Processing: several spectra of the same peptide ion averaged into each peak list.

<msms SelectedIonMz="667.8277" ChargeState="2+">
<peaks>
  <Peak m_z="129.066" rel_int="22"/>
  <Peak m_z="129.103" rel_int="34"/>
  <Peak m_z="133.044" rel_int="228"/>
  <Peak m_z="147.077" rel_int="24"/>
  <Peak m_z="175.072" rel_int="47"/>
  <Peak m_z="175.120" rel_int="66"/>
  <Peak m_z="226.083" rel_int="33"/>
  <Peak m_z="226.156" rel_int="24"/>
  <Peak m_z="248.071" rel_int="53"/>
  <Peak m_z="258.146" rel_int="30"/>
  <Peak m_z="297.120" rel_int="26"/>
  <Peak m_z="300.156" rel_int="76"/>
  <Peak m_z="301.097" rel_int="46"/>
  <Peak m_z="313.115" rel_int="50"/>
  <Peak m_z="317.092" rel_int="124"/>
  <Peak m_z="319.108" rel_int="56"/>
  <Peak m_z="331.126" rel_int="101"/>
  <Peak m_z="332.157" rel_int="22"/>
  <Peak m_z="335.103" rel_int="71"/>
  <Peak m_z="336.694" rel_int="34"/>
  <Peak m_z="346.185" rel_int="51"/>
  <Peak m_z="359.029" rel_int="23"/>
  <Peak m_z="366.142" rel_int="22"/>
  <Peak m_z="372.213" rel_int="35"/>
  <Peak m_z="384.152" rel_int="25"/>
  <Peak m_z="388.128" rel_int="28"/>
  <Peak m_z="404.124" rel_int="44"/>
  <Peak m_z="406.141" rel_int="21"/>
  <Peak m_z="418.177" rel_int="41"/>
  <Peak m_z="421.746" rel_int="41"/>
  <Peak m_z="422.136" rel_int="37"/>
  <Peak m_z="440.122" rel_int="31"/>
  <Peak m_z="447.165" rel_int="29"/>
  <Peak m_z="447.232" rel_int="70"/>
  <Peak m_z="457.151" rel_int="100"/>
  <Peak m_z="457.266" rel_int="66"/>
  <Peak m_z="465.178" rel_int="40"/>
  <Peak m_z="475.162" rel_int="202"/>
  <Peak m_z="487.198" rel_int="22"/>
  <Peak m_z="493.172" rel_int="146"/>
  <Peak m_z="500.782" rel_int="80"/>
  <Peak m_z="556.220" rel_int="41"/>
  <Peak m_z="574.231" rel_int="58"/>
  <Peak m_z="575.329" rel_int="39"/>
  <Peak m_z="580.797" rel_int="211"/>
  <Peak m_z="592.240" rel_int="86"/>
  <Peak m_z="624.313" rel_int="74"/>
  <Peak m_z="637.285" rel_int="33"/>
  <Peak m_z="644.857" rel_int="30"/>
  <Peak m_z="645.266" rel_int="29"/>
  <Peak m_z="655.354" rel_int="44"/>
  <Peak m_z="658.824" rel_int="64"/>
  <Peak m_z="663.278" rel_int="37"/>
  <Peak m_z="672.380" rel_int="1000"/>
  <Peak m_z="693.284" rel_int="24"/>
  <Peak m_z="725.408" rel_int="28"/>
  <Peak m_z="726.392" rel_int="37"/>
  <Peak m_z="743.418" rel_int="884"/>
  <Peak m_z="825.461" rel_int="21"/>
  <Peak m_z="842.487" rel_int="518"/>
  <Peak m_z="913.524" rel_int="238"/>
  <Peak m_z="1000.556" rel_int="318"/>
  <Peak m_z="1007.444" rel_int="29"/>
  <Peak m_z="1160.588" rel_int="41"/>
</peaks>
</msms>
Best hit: SSC[Carbamidomethyl]SAVAPKTGNR
Confidence: 99%
Not ruled out: nothing close
Elemental formula: C52H91N19O20S; Calculated mass: 1333.6408 Da; Order not fixed by the main ion series: G11-N12
Annotated peaks: immonium C(cam) = 133.044 | a2 = 147.077 | b2 = 175.072 | y1 = 175.120 | int PK = 226.156 | int SC[Carbamidomethyl] = 248.071 | int SAV = 258.146 | int C[Carbamidomethyl]SA-H2O = 301.097 | b3-H2O = 317.092 | int C[Carbamidomethyl]SA = 319.108 | b3 = 335.103 | y6²⁺ = 336.694 | y3 = 346.185 | y7²⁺ = 372.213 | b4-H2O = 404.124 | int SC[Carbamidomethyl]SA = 406.141 | int C[Carbamidomethyl]SAV = 418.177 | y8²⁺ = 421.746 | b4 = 422.136 | y4 = 447.232 | y9²⁺ = 457.266 | a5 = 465.178 | b5-H2O = 475.162 | b5 = 493.172 | y10²⁺ = 500.782 | b6-H2O = 574.231 | y5 = 575.329 | y11²⁺ = 580.797 | b6 = 592.240 | y12²⁺ = 624.313 | b7-H2O = 645.266 | y6-NH3 = 655.354 | precursor-H2O²⁺ = 658.824 | b7 = 663.278 | y6 = 672.380 | y7-H2O = 725.408 | y7-NH3 = 726.392 | y7 = 743.418 | y8-NH3 = 825.461 | y8 = 842.487 | y9 = 913.524 | y10 = 1000.556 | y11 = 1160.588

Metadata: In terms of species, the sample is from Homo sapiens. Fragmentation mode: HCD.